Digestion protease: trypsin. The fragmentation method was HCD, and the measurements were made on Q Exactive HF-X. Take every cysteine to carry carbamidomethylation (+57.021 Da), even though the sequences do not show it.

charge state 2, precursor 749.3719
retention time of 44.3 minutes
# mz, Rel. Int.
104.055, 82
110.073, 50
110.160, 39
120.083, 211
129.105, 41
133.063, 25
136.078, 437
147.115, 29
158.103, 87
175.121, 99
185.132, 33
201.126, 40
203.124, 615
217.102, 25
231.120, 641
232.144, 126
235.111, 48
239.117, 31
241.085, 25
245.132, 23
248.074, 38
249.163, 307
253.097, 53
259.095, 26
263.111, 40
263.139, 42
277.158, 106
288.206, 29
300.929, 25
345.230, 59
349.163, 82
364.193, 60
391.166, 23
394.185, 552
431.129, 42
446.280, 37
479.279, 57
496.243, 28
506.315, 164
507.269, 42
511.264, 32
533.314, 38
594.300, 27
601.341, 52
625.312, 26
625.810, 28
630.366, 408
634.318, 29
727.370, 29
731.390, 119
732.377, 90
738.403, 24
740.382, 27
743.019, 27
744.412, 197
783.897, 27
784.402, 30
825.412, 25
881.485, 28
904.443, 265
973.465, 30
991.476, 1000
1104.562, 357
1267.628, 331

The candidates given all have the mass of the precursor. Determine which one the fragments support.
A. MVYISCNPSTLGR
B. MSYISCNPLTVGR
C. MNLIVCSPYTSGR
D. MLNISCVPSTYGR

Choose A, MVYISCNPSTLGR.

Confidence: confident
Identified fragments: 104.055 [M immonium], 136.078 [Y immonium], 175.121 [y1+], 201.126 [internal IS], 203.124 [a2+], 231.120 [b2+], 232.144 [y2+], 248.074 [internal SC], 249.163 [internal YI-CO], 277.158 [internal YI], 345.230 [y3+], 364.193 [y7-NH3++], 394.185 [b3+], 446.280 [y4+], 479.279 [a4+], 496.243 [y9++], 507.269 [b4+], 533.314 [y5+], 594.300 [b5+], 625.312 [y11-H2O++], 625.810 [y11-NH3++], 630.366 [y6+], 634.318 [y11++], 744.412 [y7+], 904.443 [y8+], 973.465 [y9-H2O+], 991.476 [y9+], 1104.562 [y10+], 1267.628 [y11+]